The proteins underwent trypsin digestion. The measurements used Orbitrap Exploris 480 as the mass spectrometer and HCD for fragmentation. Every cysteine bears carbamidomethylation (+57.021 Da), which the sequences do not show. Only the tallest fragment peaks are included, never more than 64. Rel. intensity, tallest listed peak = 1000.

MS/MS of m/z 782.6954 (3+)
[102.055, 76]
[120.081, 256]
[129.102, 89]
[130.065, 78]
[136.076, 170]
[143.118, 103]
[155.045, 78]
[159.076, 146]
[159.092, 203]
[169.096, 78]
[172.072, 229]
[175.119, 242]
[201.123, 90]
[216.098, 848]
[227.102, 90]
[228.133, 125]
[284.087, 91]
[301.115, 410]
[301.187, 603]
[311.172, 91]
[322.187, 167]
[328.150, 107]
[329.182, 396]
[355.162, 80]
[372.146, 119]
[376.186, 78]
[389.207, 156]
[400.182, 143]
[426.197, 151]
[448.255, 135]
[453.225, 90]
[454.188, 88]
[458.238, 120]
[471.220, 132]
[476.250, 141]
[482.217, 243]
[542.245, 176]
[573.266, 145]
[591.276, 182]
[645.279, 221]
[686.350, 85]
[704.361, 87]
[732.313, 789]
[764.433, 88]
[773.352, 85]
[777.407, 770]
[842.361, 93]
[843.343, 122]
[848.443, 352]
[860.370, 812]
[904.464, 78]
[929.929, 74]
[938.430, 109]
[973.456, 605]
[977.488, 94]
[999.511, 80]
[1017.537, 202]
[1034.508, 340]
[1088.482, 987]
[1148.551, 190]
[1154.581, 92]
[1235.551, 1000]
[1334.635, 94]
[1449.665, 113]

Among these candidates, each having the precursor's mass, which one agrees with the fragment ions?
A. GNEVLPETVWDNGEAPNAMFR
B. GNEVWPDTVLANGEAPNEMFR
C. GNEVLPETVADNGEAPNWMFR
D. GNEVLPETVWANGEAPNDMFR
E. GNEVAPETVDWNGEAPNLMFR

Option E. The number of matched b and y ions is 6 for A, 7 for B, 6 for C, 6 for D and 16 for E.

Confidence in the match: 99%
Labelled peaks: y1 (175.119), y2 (322.187), y3 (453.225), y6 (777.407), y6^2 (389.207), y7 (848.443), y8 (977.488), y9 (1034.508), y10 (1148.551), y11 (1334.635), y12 (1449.665), y16^2 (938.430), b2 (172.072), b3 (301.115), b4 (400.182), b5 (471.220), y16-NH3^2 (929.929), b2-NH3 (155.045), b3-NH3 (284.087), int. PET (328.150), int. GEAP (355.162), int. PETVD (542.245), E immonium (102.055), F immonium (120.081), W immonium (159.092)
Probable co-eluting peptide: TGGLFDLQSYCFR, 2+, precursor 782.36. Ions: b2 (159.076), b3 (216.098), b4 (329.182), b5 (476.250), y3 (482.217), b6 (591.276), y4 (645.279), b7 (704.361), y5 (732.313), y6 (860.370), y7 (973.456), y8 (1088.482), y9 (1235.551)